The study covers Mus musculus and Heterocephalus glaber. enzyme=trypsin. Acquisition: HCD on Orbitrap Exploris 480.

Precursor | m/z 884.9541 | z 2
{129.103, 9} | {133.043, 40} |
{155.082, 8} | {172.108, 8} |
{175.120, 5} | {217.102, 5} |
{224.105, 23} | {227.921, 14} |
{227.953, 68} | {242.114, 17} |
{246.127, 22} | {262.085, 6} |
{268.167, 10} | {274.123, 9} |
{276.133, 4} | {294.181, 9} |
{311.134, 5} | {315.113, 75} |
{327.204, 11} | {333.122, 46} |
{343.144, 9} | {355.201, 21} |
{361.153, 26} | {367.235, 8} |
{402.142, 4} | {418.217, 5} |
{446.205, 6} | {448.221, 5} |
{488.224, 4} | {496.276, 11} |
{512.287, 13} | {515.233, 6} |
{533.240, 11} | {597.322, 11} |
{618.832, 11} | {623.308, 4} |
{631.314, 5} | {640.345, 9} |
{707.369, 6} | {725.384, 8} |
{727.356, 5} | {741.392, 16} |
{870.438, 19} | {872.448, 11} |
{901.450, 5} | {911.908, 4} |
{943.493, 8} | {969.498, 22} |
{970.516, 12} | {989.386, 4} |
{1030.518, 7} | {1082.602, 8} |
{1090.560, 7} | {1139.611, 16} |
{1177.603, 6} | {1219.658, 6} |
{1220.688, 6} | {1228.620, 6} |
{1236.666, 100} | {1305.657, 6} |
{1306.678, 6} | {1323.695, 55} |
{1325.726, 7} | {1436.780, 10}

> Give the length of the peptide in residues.
It contains 16 residues.

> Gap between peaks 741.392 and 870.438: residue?
With a residue mass of 129.043, glutamate (E) matches the gap of 129.046.

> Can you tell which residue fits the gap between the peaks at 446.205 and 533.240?
The difference is 87.035, which corresponds to serine (S), residue mass 87.032.

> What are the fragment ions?
y2 294.181 | y4 512.287 | y5 640.345 | y6 741.392 | y7 870.438 | y8 969.498 | y10 1139.611 | y11 1236.666 | y11 2+ 618.832 | y12 1323.695 | y13 1436.780 | b3 333.122 | b4 446.205 | b5 533.240 | y1-H2O 129.103 | y12-NH3 1306.678 | b2-H2O 155.082 | b3-H2O 315.113 | b5-H2O 515.233 | int. SPG-H2O 224.105 | int. SPG 242.114 | int. C[Carbamidomethyl]I-CO 246.127 | int. TC[Carbamidomethyl] 262.085 | int. PGL 268.167 | int. C[Carbamidomethyl]I 274.123 | int. QF 276.133 | int. C[Carbamidomethyl]IS-H2O 343.144 | int. C[Carbamidomethyl]IS 361.153 | int. PGLV 367.235 | int. TQFA 448.221 | int. PGLVE 496.276 | int. PGLVET 597.322 | imm C(cam) 133.043

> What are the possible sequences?
ATC[Carbamidomethyl]ISPGLVETQFAFK, almost certain

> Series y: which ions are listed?
y2, y4, y5, y6, y7, y8, y10, y11, y12 and y13.

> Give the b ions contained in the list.
b3, b4 and b5.

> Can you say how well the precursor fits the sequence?
Calc. m/z 884.9506, error +4.0 ppm.

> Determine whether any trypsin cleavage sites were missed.
None were missed.